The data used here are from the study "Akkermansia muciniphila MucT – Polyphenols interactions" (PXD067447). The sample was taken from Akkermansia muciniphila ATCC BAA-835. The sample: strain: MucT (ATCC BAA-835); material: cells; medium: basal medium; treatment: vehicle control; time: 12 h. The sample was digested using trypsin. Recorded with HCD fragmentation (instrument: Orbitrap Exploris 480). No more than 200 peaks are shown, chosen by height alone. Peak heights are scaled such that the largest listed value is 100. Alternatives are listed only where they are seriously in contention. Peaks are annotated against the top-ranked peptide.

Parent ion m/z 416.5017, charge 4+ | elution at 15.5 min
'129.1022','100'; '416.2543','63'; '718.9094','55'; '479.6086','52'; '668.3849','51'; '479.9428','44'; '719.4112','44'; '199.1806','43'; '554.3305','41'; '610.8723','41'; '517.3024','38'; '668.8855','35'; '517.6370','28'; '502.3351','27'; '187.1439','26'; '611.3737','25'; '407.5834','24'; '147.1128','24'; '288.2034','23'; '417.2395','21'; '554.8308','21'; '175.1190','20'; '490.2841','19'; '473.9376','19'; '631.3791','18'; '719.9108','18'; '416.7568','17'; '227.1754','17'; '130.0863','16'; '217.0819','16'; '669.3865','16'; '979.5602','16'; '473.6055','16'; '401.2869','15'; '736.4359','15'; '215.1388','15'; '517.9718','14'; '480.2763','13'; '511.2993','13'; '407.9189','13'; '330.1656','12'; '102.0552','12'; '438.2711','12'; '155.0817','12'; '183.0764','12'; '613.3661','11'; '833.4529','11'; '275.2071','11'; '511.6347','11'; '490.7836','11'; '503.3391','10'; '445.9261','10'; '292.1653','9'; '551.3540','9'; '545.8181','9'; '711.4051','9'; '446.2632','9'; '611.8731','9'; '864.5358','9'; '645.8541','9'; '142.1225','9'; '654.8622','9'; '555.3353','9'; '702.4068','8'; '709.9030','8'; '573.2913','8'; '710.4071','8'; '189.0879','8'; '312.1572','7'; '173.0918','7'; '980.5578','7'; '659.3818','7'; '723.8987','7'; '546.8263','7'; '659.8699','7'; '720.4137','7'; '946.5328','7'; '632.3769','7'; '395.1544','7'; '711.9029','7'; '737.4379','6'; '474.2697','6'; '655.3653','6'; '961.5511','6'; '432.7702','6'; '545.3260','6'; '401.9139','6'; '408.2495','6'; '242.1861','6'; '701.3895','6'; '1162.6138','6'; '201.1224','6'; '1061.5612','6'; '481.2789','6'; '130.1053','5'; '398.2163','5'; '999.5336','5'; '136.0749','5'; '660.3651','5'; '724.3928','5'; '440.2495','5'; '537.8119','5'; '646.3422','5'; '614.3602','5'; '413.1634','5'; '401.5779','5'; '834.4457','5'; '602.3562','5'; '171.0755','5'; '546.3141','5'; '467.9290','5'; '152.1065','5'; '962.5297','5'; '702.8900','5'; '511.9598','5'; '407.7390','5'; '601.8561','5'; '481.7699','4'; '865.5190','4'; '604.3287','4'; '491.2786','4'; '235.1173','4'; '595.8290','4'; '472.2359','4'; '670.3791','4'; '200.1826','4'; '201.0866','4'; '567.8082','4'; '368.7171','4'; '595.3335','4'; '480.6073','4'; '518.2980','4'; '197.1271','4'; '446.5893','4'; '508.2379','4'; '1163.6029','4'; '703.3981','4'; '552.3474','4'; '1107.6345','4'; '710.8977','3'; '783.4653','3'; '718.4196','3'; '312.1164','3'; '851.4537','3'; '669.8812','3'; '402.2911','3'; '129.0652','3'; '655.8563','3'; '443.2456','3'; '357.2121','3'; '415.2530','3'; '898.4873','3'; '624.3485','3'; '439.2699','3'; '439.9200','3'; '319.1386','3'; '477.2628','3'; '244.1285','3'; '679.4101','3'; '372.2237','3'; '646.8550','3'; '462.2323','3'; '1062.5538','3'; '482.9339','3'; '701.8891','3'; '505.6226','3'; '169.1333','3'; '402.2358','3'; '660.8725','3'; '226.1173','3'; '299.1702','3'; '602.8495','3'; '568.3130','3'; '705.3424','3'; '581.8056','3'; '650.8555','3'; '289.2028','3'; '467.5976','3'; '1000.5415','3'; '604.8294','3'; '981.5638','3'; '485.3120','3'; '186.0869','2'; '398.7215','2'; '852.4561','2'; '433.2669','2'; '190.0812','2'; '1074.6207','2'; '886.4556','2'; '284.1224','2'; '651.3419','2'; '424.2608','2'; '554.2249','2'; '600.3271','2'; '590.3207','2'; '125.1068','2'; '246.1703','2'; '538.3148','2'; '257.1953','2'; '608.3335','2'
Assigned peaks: 129.1022 = y1-H2O; 130.0863 = y1-NH3; 130.1053 = y1-H2O isotope; 136.0749 = imm Y; 147.1128 = y1; 186.0869 = int(GQ); 187.1439 = int(LT-CO); 189.0879 = int(TD-CO); 197.1271 = int(LT-H2O); 199.1806 = a2; 200.1826 = a2 isotope; 215.1388 = int(LT); 217.0819 = int(TD); 227.1754 = b2; 242.1861 = int(LK); 244.1285 = int(KD); 257.1953 = y2-H2O; 275.2071 = y2; 292.1653 = int(YK); 299.1702 = int(GQL); 312.1572 = int(LTD-H2O); 330.1656 = int(LTD); 357.2121 = int(DLK); 368.7171 = y6++; 372.2237 = int(KDK); 407.5834 = y10+++; 407.9189 = y10+++ isotope; 408.2495 = y10+++ 2nd isotope; 415.2530 = a4; 432.7702 = y7++; 438.2711 = y3; 439.2699 = y3 isotope; 443.2456 = b4; 445.9261 = y11+++; 446.2632 = y11+++ isotope; 462.2323 = int(GQLY); 479.6086 = y12+++; 479.9428 = y12+++ isotope; 480.2763 = y12+++ 2nd isotope; 480.6073 = y12+++ 3rd isotope; 481.7699 = y8-NH3++; 485.3120 = int(LKDK); 490.2841 = y8++; 490.7836 = y8++ isotope; 517.3024 = y13+++; 517.6370 = y13+++ isotope; 517.9718 = y13+++ 2nd isotope; 545.3260 = y9-H2O++; 545.8181 = y9-NH3++; 551.3540 = y4; 554.3305 = y9++; 554.8308 = y9++ isotope; 555.3353 = y9++ 2nd isotope; 602.3562 = y10-NH3++; 610.8723 = y10++; 611.3737 = y10++ isotope; 611.8731 = y10++ 2nd isotope; 613.3661 = b11++; 659.3818 = y11-H2O++; 659.8699 = y11-NH3++; 668.3849 = y11++; 668.8855 = y11++ isotope; 669.3865 = y11++ 2nd isotope; 679.4101 = y5; 709.9030 = y12-H2O++; 710.4071 = y12-H2O++ isotope; 718.9094 = y12++; 719.4112 = y12++ isotope; 719.9108 = y12++ 2nd isotope; 720.4137 = y12++ 3rd isotope; 736.4359 = y6; 737.4379 = y6 isotope; 864.5358 = y7; 961.5511 = y8-H2O; 962.5297 = y8-NH3; 979.5602 = y8; 980.5578 = y8 isotope; 981.5638 = y8 2nd isotope
First choice: ILTDLKDKGQLYKK
Match confidence: 99%
Molecular formula: C76H131N19O22
Theoretical neutral mass: 1661.9716 Da
Error: +3.7 ppm
Backbone bonds with an ion: 13 of 13
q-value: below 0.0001
Protein match: Methionine--tRNA ligase (Amuc_2103, B2UPN4)
Residues: 119-132
Neutral mass: 1661.978 Da